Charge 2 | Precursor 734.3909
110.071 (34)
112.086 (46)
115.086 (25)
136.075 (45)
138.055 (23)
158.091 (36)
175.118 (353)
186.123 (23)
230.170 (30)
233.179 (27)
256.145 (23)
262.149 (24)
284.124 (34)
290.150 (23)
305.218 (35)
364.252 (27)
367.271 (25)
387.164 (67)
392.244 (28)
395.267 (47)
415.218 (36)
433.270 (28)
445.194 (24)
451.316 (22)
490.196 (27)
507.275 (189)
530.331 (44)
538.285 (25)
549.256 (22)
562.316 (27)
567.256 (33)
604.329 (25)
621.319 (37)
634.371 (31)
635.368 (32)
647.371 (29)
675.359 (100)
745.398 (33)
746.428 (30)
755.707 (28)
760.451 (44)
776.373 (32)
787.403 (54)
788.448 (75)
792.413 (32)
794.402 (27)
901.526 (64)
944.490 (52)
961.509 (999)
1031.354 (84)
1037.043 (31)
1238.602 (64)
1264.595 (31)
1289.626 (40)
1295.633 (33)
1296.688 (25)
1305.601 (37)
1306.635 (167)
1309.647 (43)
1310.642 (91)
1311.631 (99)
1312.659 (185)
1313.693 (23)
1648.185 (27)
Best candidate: (+304.21)-SDPAILYNDR (confidence 0.99)
Modified residues: a TMTpro tag on the N-terminus; Elemental formula: C58[13C]7H103N15[15N]2O21; Theoretical neutral mass: 1466.7690 Da; Precursor mass error: -1.2 ppm; Intensity explained: 56%; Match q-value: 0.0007; From protein: Dual specificity calcium/calmodulin-dependent 3',5'-cyclic nucleotide phosphodiesterase 1C (PDE1C, Q14123); Position in protein: 285-294; Protein's organism: Homo sapiens; Precursor neutral mass: 1466.767 Da; Stretches of unproven order: Y7-N8
Peak assignments: 112.09 (imm R-NH3), 136.08 (imm Y), 158.09 (y1-NH3), 175.12 (y1), 284.12 (internal-DPA), 290.15 (y2), 364.25 (a1), 387.16 (y3-NH3), 392.24 (b1), 395.27 (internal-PAIL), 507.28 (b2), 567.26 (y4), 604.33 (b3), 647.37 (a4), 675.36 (b4), 760.45 (a5), 788.45 (b5), 901.53 (b6), 944.49 (y8-NH3), 961.51 (y8)

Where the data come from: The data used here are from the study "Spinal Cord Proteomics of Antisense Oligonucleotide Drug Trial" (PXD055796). Taxonomy: Homo sapiens. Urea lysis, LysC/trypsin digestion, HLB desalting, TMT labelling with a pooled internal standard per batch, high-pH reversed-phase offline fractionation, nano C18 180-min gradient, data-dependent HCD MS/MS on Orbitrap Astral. Sample details: run type: fraction series; material: spinal cord tissue; extract: high-pH reversed-phase peptide fraction; fraction: 56. Cleaved with trypsin. Acquired on Orbitrap Astral with HCD.